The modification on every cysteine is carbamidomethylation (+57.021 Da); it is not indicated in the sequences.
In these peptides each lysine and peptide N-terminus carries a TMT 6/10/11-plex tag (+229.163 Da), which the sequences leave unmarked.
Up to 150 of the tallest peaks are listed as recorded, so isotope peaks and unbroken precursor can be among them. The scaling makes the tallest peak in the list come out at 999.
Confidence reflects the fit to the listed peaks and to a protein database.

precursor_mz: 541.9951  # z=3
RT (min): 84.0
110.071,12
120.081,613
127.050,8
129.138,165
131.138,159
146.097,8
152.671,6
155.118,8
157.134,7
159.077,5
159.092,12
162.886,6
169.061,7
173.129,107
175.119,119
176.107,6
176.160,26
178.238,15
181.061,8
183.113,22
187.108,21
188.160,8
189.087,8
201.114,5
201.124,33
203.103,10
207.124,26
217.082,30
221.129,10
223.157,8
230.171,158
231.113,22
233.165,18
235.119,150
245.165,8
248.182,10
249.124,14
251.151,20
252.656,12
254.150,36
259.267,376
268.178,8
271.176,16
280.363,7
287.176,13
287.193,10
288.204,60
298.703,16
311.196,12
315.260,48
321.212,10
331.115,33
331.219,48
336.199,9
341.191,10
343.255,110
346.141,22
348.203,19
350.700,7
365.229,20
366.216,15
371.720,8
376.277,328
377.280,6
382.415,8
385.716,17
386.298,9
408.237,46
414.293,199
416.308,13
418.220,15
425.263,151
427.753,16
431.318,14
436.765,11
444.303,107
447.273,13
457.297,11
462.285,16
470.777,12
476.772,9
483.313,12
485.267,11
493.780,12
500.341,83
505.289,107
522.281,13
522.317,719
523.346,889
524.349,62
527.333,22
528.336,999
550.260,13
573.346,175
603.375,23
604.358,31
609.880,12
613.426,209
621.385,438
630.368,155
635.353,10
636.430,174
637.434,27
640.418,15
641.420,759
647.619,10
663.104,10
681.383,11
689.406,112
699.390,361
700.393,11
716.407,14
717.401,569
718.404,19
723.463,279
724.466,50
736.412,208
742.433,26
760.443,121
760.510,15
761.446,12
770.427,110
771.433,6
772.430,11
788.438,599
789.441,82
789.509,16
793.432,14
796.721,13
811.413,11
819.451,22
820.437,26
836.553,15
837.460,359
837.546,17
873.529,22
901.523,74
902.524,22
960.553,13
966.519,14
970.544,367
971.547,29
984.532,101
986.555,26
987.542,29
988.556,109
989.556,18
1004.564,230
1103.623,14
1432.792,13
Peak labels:
120.081	Imm-F
129.138	tag reporter
131.138	tag reporter
159.077	SA internal
173.129	LS-CO internal
183.113	LS-H2O internal
201.124	LS internal
230.171	intact tag
331.219	b1
376.277	y1
377.280	y1+i
416.308	a2
444.303	b2
523.346	y2
524.349	y2+i
573.346	b3
630.368	b4
636.430	y3
637.434	y3+i
689.406	a5
699.390	b5-H2O
700.393	b5-H2O+i
717.401	b5
718.404	b5+i
723.463	y4
724.466	y4+i
760.443	a6
761.446	a6+i
770.427	b6-H2O
771.433	b6-H2O+i
788.438	b6
789.441	b6+i
836.553	y5
873.529	a7
901.523	b7
902.524	b7+i
970.544	b8-H2O
971.547	b8-H2O+i
988.556	b8
989.556	b8+i
Best match: TLEGSALSIFK 99%
Molecular formula: C69[13C]8H128N14[15N]2O21 | Calculated monoisotopic mass: 1622.9649 Da | Matched intensity: 48% | Bond coverage: 10 of 10 | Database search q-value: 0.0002 | Protein match: Phosphate acyltransferase (plsX, P71018) | Position in protein: 234-244 | Species: Bacillus subtilis | Measured neutral mass: 1622.963 Da | Order taken from the database: none

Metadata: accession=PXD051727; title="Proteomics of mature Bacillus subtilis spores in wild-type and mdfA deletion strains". Sampled organism(s): Bacillus subtilis PY79. Protease used: trypsin. The measurements were made on Orbitrap Fusion.